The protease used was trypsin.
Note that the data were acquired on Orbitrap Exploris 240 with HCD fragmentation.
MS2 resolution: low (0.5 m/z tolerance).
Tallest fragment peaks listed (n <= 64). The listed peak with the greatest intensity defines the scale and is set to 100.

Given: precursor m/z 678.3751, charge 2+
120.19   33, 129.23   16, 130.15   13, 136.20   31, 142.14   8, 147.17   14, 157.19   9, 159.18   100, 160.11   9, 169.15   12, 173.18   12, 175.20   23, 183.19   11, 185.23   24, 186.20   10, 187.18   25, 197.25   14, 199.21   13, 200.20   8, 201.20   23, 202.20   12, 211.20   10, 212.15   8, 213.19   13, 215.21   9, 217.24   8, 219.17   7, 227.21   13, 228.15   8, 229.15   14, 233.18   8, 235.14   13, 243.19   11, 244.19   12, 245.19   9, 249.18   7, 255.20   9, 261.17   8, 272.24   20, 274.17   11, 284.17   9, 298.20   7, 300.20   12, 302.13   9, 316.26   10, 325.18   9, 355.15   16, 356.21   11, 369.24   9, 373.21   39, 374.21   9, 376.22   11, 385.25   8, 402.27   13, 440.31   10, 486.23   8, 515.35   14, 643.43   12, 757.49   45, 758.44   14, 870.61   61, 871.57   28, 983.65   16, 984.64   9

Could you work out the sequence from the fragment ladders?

A neutral mass of 1354.736 Da follows from the precursor at m/z 678.3751 with charge 2+.

y series, read from the C-terminus, beginning at water plus a proton (19.018):
y1 175.20: +156.18 = R
y2 274.17: +98.97 = V
y3 402.27: +128.10 = K/Q
y4 515.35: +113.08 = L/I
y5 643.43: +128.08 = K/Q
y6 757.49: +114.06 = N
y7 870.61: +113.12 = L/I
y8 983.65: +113.04 = L/I
From the final y ion to the full peptide (MH+): 372.09 = a gap consistent with W + W

b ladder (N-terminus first), start = proton (1.007):
b? 187.18: +186.17 = possibly W, or A + D, or E + G, or S + V
b? 373.21: +186.03 = W
b? 486.23: +113.02 = L/I

Putting the steps together: [186.17 Da]WLLN(K/Q)L(K/Q)VR. This is not a full sequence. L stands for leucine or isoleucine, which have the same mass.

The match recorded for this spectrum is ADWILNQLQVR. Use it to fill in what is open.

186.17 = AD (calculated 186.064)
Total: 1354.736 Da calculated, 1354.736 Da from the precursor.

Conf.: 99%
Matched peaks: y1-H2O (157.19), Imm-W (159.18), b2-H2O (169.15), y1 (175.20), b2 (187.18), y2 (274.17), b3-H2O (355.15), b3 (373.21), b3 M+1 (374.21), y3-NH3 (385.25), y3 (402.27), b4 (486.23), y4 (515.35), y5 (643.43), y6 (757.49), y6 M+1 (758.44), y7 (870.61), y7 M+1 (871.57), y8 (983.65), y8 M+1 (984.64)